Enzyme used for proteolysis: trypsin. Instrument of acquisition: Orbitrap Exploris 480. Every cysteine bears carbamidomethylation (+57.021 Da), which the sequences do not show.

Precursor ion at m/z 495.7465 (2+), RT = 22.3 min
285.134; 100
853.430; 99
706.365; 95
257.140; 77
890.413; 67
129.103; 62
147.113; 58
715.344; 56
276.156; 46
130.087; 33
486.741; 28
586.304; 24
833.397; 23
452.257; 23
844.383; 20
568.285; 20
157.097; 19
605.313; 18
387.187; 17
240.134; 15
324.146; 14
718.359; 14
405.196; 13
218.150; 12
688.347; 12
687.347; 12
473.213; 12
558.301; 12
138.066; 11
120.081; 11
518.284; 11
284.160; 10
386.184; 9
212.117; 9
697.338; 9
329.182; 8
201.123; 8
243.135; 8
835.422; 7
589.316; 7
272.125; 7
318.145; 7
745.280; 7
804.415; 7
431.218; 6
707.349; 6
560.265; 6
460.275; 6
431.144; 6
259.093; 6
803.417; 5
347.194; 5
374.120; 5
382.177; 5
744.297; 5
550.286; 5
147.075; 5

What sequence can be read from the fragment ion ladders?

The precursor sits at m/z 495.7465 with charge 2+, so the neutral mass is 989.478 Da.

From a start of water plus a proton (19.018), the y ions read from the C-terminal end:
y1 147.113: +128.095 = K
y2 276.156: +129.043 = E
y3 405.196: +129.040 = E
y4 518.284: +113.088 = L/I
y5 605.313: +87.029 = S
y6 706.365: +101.052 = T
y7 853.430: +147.065 = F
MH+ exceeds the last y ion by 137.06, corresponding to H

We read the b series from the N-terminus, starting from a proton (1.007):
b2 285.134: +284.127 = a gap that may be F + H (this step gives no order)
b3 386.184: +101.050 = T
b4 473.213: +87.029 = S
b5 586.304: +113.091 = L/I
b6 715.344: +129.040 = E
b7 844.383: +129.039 = E
Between the last b ion and the whole peptide (MH+ - H2O): 128.09 = K

The peptide HFTSLEEK is the match, with a theoretical mass of 989.482 Da. Note that the steps do not separate L from I.

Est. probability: 0.99
Ions assigned: 285.134 [b(2)]; 853.430 [y(7)]; 706.365 [y(6)]; 257.140 [a(2)]; 129.103 [y(1)-H2O]; 147.113 [y(1)]; 715.344 [b(6)]; 276.156 [y(2)]; 130.087 [y(1)-NH3]; 486.741 [precursor-H2O++]; 586.304 [b(5)]; 844.383 [b(7)]; 568.285 [b(5)-H2O]; 605.313 [y(5)]; 387.187 [y(3)-H2O]; 405.196 [y(3)]; 688.347 [y(6)-H2O]; 687.347 [a(6)]; 473.213 [b(4)]; 558.301 [a(5)]; 120.081 [Imm-F]; 518.284 [y(4)]; 386.184 [b(3)]; 697.338 [b(6)-H2O]; 201.123 [internal SL]; 243.135 [internal LE]; 835.422 [y(7)-H2O]; 259.093 [internal EE]
Another precursor seems to contribute: VGDEEIEAK, 2+, precursor 495.24. Ions: 157.097 [b(2)]; 218.150 [y(2)]; 272.125 [b(3)]; 347.194 [y(3)]; 460.275 [y(4)]; 589.316 [y(5)]; 718.359 [y(6)]; 890.413 [y(8)]